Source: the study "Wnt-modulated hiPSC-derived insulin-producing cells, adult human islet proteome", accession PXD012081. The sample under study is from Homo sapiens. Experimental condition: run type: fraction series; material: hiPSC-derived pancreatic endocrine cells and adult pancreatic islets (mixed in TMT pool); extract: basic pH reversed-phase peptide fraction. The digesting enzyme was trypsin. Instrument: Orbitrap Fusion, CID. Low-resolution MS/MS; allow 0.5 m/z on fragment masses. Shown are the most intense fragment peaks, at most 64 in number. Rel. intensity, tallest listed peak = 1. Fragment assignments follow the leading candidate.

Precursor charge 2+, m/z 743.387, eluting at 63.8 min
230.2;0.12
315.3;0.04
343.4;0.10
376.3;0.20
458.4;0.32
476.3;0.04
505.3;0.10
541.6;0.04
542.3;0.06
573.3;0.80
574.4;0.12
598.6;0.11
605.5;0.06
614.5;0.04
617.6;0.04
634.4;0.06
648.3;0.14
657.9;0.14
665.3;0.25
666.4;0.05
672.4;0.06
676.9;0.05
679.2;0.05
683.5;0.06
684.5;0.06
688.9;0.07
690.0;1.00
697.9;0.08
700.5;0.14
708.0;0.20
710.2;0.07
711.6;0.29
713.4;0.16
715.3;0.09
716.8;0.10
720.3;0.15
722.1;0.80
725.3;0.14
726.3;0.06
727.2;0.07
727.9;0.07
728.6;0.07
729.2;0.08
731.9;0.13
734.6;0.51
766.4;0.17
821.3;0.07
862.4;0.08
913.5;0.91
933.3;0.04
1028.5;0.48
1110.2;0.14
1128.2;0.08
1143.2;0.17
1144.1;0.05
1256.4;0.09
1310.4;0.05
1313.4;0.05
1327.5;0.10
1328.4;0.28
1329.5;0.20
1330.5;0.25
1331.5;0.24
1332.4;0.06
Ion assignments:
mz,ion
376.3,y1
505.3,y2
665.3,y3
766.4,y4
913.5,y5
1028.5,y6
343.4,b1
458.4,b2
573.3,b3
720.3,b4
821.3,b5
648.3,y3-NH3
315.3,a1
734.6,parent-H2O^2
574.4,b3 isotope
666.4,y3 isotope
Rank 1: [+229.1629]-LDDFTC[+57.0215]EK[+229.1629]
Confidence: 0.99
Mods: a TMT 6/10/11-plex tag on the N-terminus, carbamidomethylation on C6 and a TMT 6/10/11-plex tag on K8 | Elemental formula: C59[13C]8H106N12[15N]2O21S | Share of listed intensity explained: 41% | Protein match: Dual specificity testis-specific protein kinase 2 (TESK2, Q96S53) | Position in protein: 56-63 | Protein's organism: Homo sapiens | Order not shown by the fragments: none